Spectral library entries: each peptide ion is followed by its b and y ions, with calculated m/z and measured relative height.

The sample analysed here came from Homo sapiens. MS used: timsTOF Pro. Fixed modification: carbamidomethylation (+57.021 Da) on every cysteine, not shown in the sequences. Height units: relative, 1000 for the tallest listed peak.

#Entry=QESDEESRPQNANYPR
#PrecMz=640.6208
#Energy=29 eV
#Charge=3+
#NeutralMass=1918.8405
No. | MZ | Rel. Int. | Annotation
1 | 959.469 | 511 | y8
2 | 896.398 | 438 | y15^2
3 | 862.417 | 444 | y7
4 | 831.877 | 1000 | y14^2
5 | 788.361 | 376 | y13^2
6 | 734.358 | 230 | y6
7 | 730.847 | 618 | y12^2
8 | 666.326 | 118 | y11^2
9 | 601.805 | 438 | y10^2
10 | 558.289 | 674 | y9^2
11 | 480.238 | 848 | y8^2
12 | 435.235 | 601 | y3
13 | 258.108 | 259 | b2
$$$$

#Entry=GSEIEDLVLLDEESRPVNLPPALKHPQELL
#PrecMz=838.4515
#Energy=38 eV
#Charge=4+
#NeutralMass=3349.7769
No. | MZ | Rel. Int. | Annotation
1 | 1355.805 | 236 | y12
2 | 1304.229 | 210 | y23^2
3 | 1254.695 | 739 | y22^2
4 | 1242.720 | 318 | y11
5 | 1198.153 | 694 | y21^2
6 | 1145.668 | 261 | y10
7 | 1141.611 | 363 | y20^2
8 | 1069.578 | 458 | b10
9 | 977.578 | 229 | y8
10 | 911.539 | 452 | y16^2
11 | 864.494 | 287 | y7
12 | 843.415 | 217 | b15^2
13 | 843.409 | 331 | b8
14 | 744.341 | 503 | b7
15 | 736.399 | 395 | y6
16 | 631.257 | 1000 | b6
17 | 621.864 | 675 | y11^2
18 | 599.340 | 554 | y5
19 | 573.338 | 783 | y10^2
20 | 516.230 | 350 | b5
21 | 502.287 | 306 | y4
22 | 387.187 | 325 | b4
23 | 374.229 | 439 | y3
24 | 274.103 | 860 | b3
$$$$

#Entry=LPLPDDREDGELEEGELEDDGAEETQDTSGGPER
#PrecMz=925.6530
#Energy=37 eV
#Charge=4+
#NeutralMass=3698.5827
No. | MZ | Rel. Int. | Annotation
1 | 1376.592 | 259 | y13
2 | 1350.654 | 128 | b12
3 | 1327.067 | 281 | b24^2
4 | 1305.555 | 172 | y12
5 | 1237.570 | 128 | b11
6 | 1198.025 | 106 | b22^2
7 | 1176.513 | 142 | y11
8 | 1162.506 | 197 | b21^2
9 | 1047.470 | 234 | y10
10 | 1018.968 | 204 | b18^2
11 | 954.447 | 547 | b17^2
12 | 946.422 | 172 | y9
13 | 897.905 | 354 | b16^2
14 | 833.384 | 219 | b15^2
15 | 818.364 | 471 | y8
16 | 804.873 | 307 | b14^2
17 | 774.824 | 339 | y15^2
18 | 740.352 | 248 | b13^2
19 | 703.337 | 369 | y7
20 | 675.830 | 405 | b12^2
21 | 653.281 | 77 | y12^2
22 | 651.335 | 241 | b6
23 | 619.288 | 277 | b11^2
24 | 602.289 | 292 | y6
25 | 588.760 | 314 | y11^2
26 | 536.308 | 314 | b5
27 | 526.256 | 350 | b9^2
28 | 524.239 | 391 | y10^2
29 | 515.257 | 1000 | y5
30 | 473.715 | 525 | y9^2
31 | 458.236 | 281 | y4
32 | 401.214 | 124 | y3
$$$$

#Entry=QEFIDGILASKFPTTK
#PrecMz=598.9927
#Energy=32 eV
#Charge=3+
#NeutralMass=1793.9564
No. | MZ | Rel. Int. | Annotation
1 | 992.578 | 560 | y9
2 | 916.477 | 446 | b8
3 | 879.493 | 251 | y8
4 | 808.456 | 469 | y7
5 | 803.393 | 314 | b7
6 | 769.435 | 314 | y14^2
7 | 721.424 | 571 | y6
8 | 695.901 | 486 | y13^2
9 | 639.359 | 440 | y12^2
10 | 593.329 | 520 | y5
11 | 581.845 | 537 | y11^2
12 | 553.334 | 760 | y10^2
13 | 518.261 | 371 | b4
14 | 446.261 | 1000 | y4
15 | 440.250 | 731 | y8^2
16 | 404.732 | 480 | y7^2
17 | 349.208 | 480 | y3
18 | 258.108 | 417 | b2
$$$$

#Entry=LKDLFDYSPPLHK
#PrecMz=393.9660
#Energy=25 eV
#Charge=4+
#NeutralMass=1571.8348
No. | MZ | Rel. Int. | Annotation
1 | 732.393 | 1000 | b6
2 | 678.393 | 375 | y6
3 | 591.361 | 104 | y5
4 | 397.256 | 896 | y3
5 | 357.213 | 646 | b3
6 | 284.172 | 542 | y2
$$$$

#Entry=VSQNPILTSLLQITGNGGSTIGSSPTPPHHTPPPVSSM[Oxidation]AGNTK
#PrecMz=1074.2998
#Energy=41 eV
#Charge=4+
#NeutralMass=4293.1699
No. | MZ | Rel. Int. | Annotation
1 | 1251.108 | 504 | y25^2
2 | 1201.588 | 441 | y12
3 | 1166.678 | 252 | b11
4 | 1028.500 | 1000 | y20^2
5 | 1007.483 | 646 | y10
6 | 885.933 | 669 | y17^2
7 | 752.430 | 748 | b7
8 | 601.298 | 653 | y12^2
9 | 526.262 | 819 | b5
10 | 429.209 | 559 | b4
$$$$

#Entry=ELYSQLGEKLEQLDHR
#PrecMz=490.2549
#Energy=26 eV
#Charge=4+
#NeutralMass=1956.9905
No. | MZ | Rel. Int. | Annotation
1 | 1038.569 | 171 | y8
2 | 910.474 | 345 | y7
3 | 797.390 | 175 | y6
4 | 776.908 | 294 | y13^2
5 | 733.392 | 270 | y12^2
6 | 669.362 | 306 | y11^2
7 | 668.347 | 369 | y5
8 | 621.288 | 258 | b5
9 | 612.820 | 885 | y10^2
10 | 584.309 | 468 | y9^2
11 | 540.289 | 393 | y4
12 | 519.788 | 353 | y8^2
13 | 455.741 | 345 | y7^2
14 | 427.205 | 270 | y3
15 | 399.199 | 286 | y6^2
16 | 312.178 | 1000 | y2
$$$$

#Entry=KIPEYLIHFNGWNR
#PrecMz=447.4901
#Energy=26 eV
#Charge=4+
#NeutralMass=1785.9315
No. | MZ | Rel. Int. | Annotation
1 | 793.374 | 565 | y6
2 | 646.306 | 226 | y5
3 | 532.263 | 469 | y4
4 | 522.262 | 1000 | y8^2
5 | 465.720 | 678 | y7^2
6 | 289.162 | 487 | y2
$$$$

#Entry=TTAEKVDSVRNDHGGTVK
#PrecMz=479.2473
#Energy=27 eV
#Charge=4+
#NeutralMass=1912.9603
No. | MZ | Rel. Int. | Annotation
1 | 827.401 | 526 | y8
2 | 745.373 | 895 | b7
3 | 727.355 | 821 | b13^2
4 | 692.352 | 863 | y13^2
5 | 598.331 | 516 | y6
6 | 585.305 | 695 | y11^2
7 | 461.272 | 600 | y5
8 | 404.250 | 1000 | y4
$$$$

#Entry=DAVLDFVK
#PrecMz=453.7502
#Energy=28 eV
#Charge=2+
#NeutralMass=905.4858
No. | MZ | Rel. Int. | Annotation
1 | 720.429 | 384 | y6
2 | 621.361 | 1000 | y5
3 | 508.277 | 478 | y4
4 | 399.224 | 333 | b4
5 | 393.250 | 824 | y3
$$$$

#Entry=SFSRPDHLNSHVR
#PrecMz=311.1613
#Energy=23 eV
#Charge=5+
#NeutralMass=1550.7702
No. | MZ | Rel. Int. | Annotation
1 | 725.405 | 653 | y6
2 | 639.802 | 92 | b11^2
3 | 612.321 | 561 | y5
4 | 498.278 | 408 | y4
5 | 414.193 | 388 | b7^2
6 | 411.246 | 490 | y3
7 | 274.187 | 1000 | y2
$$$$

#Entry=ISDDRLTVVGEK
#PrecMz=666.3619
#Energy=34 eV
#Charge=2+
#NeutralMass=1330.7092
No. | MZ | Rel. Int. | Annotation
1 | 1218.632 | 121 | y11
2 | 1185.611 | 535 | b11
3 | 1056.568 | 525 | b10
4 | 1016.573 | 222 | y9
5 | 999.547 | 717 | b9
6 | 900.479 | 828 | b8
7 | 801.410 | 1000 | b7
8 | 745.445 | 586 | y7
9 | 700.362 | 384 | b6
10 | 632.361 | 667 | y6
11 | 587.278 | 626 | b5
12 | 531.314 | 1000 | y5
13 | 432.245 | 950 | y4
14 | 333.177 | 646 | y3
15 | 276.155 | 354 | y2
$$$$